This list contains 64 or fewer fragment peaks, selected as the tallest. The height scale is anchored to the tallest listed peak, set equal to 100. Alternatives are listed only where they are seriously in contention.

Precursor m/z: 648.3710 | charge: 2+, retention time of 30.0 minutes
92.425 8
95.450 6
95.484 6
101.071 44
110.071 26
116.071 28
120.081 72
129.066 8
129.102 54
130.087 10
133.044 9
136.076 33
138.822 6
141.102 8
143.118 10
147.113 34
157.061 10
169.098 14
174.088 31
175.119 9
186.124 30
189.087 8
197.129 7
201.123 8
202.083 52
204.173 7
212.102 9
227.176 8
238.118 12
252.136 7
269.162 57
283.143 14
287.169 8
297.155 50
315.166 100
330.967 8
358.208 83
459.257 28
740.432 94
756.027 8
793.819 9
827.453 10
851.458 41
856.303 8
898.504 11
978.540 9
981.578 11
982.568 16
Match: NSLLQPLATPNK - 99%
Modified residues: none
Formula: C57H98N16O18
Explained intensity: 58%
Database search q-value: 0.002
Neutral mass: 1294.727 Da
Stretches of unproven order: N1-S2, L4-Q5, P6-A8, P10-N11
Peak labels:
mz,ion
101.071,Imm-Q
129.102,y1-H2O
130.087,y1-NH3
147.113,y1
174.088,a2
201.123,int. SL
202.083,b2
212.102,int. PN
227.176,int. LL
287.169,a3
297.155,b3-H2O
315.166,b3
358.208,y3
459.257,y4
740.432,y7
851.458,y8-NH3
981.578,y9

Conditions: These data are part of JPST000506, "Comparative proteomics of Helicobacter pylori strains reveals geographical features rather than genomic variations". Sample details: organism: Helicobacter pylori. The protease used was trypsin.